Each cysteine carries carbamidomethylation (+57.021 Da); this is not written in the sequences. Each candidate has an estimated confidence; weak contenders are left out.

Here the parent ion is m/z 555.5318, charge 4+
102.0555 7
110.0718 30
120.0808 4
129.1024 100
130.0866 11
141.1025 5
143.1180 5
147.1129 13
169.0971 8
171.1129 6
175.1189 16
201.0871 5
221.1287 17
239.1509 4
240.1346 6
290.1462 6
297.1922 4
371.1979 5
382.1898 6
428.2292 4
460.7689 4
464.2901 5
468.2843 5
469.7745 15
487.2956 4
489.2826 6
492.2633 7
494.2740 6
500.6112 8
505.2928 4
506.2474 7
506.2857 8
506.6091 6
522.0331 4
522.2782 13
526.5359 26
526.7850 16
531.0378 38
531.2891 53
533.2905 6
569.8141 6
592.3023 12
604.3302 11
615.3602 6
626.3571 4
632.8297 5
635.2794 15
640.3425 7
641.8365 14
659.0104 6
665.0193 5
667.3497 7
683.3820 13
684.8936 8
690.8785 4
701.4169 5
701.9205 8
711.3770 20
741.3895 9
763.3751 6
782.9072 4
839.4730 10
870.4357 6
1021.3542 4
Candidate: VRVDS[Phospho]TAKVAEIEHAEKEK (0.50); else VRVDST[Phospho]AKVAEIEHAEKEK (0.45)
Protein match: T-complex protein 1 subunit beta (CCT2, P78371); Taxon: Homo sapiens; Measured neutral mass: 2218.098 Da
Interpreted peaks, taking the likeliest candidate: 102.06: immonium E | 110.07: immonium H | 120.08: b2-NH3²⁺ | 129.10: y1-H2O | 130.09: y1-NH3 | 147.11: y1 | 239.15: b2-NH3 | 371.20: y6²⁺ | 428.23: y11³⁺ | 469.77: b9-H3PO4²⁺ | 492.26: y8²⁺ | 505.29: b10-H3PO4²⁺ | 531.04: precursor-H3PO4⁴⁺ | 531.29: precursor-H3PO4⁴⁺ 13C | 533.29: y4 | 569.81: b11-H3PO4²⁺ | 592.30: y10²⁺ | 604.33: y5 | 626.36: b12-H3PO4²⁺ | 632.83: y11-H2O²⁺ | 640.34: b6-H3PO4 | 641.84: y11²⁺ | 690.88: b13-H3PO4²⁺ | 711.38: b7-H3PO4 | 741.39: y6 | 839.47: b8-H3PO4 | 870.44: y7

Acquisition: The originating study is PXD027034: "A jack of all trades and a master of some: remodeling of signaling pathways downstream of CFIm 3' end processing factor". Sample from Homo sapiens. Instrument used: Q Exactive HF.